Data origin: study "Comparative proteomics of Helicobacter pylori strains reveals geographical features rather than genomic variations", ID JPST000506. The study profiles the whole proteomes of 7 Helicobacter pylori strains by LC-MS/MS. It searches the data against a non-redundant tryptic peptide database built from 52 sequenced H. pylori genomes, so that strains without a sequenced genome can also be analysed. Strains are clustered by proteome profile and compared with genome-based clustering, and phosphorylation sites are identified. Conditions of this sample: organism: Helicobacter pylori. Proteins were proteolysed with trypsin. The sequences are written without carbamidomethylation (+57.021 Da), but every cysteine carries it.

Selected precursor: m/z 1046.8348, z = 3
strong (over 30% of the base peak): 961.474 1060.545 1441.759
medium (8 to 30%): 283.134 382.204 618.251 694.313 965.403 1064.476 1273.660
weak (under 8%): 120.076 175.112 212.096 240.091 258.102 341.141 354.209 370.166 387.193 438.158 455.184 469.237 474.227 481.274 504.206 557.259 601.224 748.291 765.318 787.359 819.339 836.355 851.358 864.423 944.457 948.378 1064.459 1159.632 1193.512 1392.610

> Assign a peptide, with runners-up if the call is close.
NPENYFAEVEQAAFSPANVVPGIGYSPDR (98%)

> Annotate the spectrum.
b3 (341.141), y3-17 (370.166), internal PANV (382.204), y3 (387.193), b4-17 (438.158), b4 (455.184), y4 (474.227), internal PANVV (481.274), internal PENY (504.206), b5-17 (601.224), b5 (618.251), y6 (694.313), b6-17 (748.291), b6 (765.318), b7-17 (819.339), b7 (836.355), y8 (864.423), y9-17 (944.457), b8-17 (948.378), y9 (961.474), b8 (965.403), y10 (1060.545), b9 (1064.476), y11 (1159.632), b10 (1193.512), y12 (1273.660), b12 (1392.610), y14 (1441.759)

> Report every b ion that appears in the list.
b3, b4, b5, b6, b7, b8, b9, b10 and b12.

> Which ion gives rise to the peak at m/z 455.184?
That peak, m/z 455.184, is b4: the first 4 residues (NPEN), charge 1+.

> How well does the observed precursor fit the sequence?
Expected m/z 1046.8316; deviation +3.0 ppm.

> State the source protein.
Catalase (katA, P77872, Helicobacter pylori), residues 302 to 330.